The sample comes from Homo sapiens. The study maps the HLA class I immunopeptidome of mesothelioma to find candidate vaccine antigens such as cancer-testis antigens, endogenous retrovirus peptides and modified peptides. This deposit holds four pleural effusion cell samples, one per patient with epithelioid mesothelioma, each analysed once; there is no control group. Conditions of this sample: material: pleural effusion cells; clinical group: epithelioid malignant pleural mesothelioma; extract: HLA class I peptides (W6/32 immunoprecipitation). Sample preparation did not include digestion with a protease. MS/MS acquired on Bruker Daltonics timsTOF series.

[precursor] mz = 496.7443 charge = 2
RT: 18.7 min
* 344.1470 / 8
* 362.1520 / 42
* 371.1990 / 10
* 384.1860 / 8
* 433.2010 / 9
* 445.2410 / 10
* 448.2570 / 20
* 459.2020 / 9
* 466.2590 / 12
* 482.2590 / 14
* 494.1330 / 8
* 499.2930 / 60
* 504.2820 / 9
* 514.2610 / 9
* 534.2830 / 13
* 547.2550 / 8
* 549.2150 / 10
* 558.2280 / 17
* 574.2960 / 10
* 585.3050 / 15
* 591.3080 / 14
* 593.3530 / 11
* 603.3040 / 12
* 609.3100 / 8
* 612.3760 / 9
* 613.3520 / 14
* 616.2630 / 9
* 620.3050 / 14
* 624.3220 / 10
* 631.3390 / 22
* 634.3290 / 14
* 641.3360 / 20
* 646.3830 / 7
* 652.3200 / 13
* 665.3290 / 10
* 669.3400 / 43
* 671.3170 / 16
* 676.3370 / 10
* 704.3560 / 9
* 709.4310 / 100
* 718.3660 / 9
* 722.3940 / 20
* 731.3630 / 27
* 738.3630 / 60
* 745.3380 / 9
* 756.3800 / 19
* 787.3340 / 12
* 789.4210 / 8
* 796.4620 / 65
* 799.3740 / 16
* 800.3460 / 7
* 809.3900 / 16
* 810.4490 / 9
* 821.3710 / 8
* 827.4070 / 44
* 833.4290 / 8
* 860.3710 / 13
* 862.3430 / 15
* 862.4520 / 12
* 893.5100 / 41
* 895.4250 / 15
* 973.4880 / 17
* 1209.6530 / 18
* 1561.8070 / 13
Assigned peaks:
ion	m/z
b3-H2O	344.1470
b3	362.1520
b4	459.2020
internal PPISA	466.2590
y5	534.2830
y6	631.3390
a6	641.3360
b6	669.3400
b7-H2O	738.3630
b7	756.3800
b8-H2O	809.3900
b8	827.4070
Top candidate: SHHPPISAF
Assignment confidence: 0.99
Mods: none; Calculated monoisotopic mass: 991.4876 Da; Cleavages seen: 5 of 8; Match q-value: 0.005